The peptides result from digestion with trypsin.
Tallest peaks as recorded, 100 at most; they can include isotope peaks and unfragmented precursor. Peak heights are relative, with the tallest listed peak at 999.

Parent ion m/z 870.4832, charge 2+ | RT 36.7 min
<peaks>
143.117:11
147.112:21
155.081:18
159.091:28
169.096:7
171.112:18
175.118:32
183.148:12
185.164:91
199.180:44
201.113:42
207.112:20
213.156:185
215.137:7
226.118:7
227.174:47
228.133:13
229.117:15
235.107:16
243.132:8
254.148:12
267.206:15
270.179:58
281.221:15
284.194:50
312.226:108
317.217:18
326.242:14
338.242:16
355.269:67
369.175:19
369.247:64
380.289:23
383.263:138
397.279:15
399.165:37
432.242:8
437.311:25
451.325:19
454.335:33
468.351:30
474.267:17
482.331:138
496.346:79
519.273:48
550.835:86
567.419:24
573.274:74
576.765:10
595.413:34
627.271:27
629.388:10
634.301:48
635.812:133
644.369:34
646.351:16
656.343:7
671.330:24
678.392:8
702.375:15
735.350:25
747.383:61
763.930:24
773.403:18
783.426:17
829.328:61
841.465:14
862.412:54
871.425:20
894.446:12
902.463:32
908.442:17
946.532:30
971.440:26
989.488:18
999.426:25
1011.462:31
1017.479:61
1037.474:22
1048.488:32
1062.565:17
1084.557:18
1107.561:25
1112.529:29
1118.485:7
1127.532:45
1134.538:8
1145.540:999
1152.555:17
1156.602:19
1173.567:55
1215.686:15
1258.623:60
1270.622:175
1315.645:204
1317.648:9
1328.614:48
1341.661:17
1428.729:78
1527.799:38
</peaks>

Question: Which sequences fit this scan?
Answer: LVVLGIPWDIDSDGLK, 99%

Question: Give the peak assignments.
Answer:
- y1 +K, 147.112
- y3 +GL, 317.217
- y4 +D, 432.242
- y5 +S, 519.273
- y6 +D, 634.301
- y7 +I, 747.383
- y8 +D, 862.412
- y9 +W, 1048.488
- y10 +P, 1145.540
- y10++, 573.274
- y11 +I, 1258.623
- y12 +G, 1315.645
- y13 +L, 1428.729
- y14 +V, 1527.799
- b2 +LV, 213.156
- b3 +V, 312.226
- b5 +LG, 482.331
- b6 +I, 595.413
- y10-H2O, 1127.532
- a2, 185.164
- a5, 454.335
- a6, 567.419
- int(LG-CO), 143.117
- int(LG), 171.112
- int(DI), 229.117
- int(VLG), 270.179
- int(LGI), 284.194
- int(VVLG), 369.247
- int(VLGI), 383.263
- int(PWD), 399.165
- int(PWDID), 627.271
- imm W, 159.091